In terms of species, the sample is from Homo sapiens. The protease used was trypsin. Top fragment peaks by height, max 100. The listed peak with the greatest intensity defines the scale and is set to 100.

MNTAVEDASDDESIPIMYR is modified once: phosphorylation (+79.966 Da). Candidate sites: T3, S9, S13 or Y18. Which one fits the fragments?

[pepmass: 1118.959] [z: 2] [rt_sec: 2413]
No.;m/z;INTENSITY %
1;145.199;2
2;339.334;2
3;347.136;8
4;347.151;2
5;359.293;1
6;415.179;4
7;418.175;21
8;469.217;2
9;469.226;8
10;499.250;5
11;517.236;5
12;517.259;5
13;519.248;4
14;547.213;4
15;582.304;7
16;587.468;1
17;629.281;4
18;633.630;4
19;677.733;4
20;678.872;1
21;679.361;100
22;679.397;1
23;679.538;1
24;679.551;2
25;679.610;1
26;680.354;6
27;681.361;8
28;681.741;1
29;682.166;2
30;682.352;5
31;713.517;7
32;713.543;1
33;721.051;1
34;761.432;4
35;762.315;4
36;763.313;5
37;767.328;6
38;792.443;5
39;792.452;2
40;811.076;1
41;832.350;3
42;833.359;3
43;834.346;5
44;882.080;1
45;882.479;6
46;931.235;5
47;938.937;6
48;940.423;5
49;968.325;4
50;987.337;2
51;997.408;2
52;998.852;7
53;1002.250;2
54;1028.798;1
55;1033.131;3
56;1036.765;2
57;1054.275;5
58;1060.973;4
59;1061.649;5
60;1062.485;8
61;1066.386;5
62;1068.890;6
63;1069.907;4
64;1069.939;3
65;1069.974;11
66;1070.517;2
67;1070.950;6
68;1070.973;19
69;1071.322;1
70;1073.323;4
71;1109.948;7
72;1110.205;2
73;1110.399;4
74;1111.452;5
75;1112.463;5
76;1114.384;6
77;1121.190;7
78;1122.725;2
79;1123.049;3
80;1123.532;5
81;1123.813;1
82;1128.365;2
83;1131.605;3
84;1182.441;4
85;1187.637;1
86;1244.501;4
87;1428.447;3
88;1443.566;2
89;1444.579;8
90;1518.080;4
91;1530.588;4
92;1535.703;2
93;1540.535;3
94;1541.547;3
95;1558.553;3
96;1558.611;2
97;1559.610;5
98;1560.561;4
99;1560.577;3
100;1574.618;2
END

With the modification on S9 there is a fit to b(10) at 1114.384 and y(9) at 1123.532; with it on S13 there is not. b(3) at 347.136, b(4) at 418.175 and b(5) at 517.236 can be explained by S9 but not by T3. For y(3) at 469.226, y(4) at 582.304 and y(5) at 679.361, S9 gives a match and placement on Y18 gives none. MNTAVEDAS(+79.97)DDESIPIMYR, modified at S9.

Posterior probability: 95%
Competing matches: MNTAVEDASDDES(+79.97)IPIMYR (prob. 5%)
Peak labels for the first candidate: 347.14 -> b(3), 415.18 -> internal AVED, 418.18 -> b(4), 469.23 -> y(3), 517.24 -> b(5), 582.30 -> y(4), 679.36 -> y(5), 792.44 -> y(6), 832.35 -> b(8), 833.36 -> b(8) M+1, 1069.97 -> prec-H3PO4^2, 1109.95 -> prec-H2O^2, 1114.38 -> b(10), 1123.53 -> y(9), 1428.45 -> b(13)-NH3, 1540.54 -> b(14)-H2O, 1541.55 -> b(14)-NH3, 1558.55 -> b(14), 1574.62 -> y(13)-NH3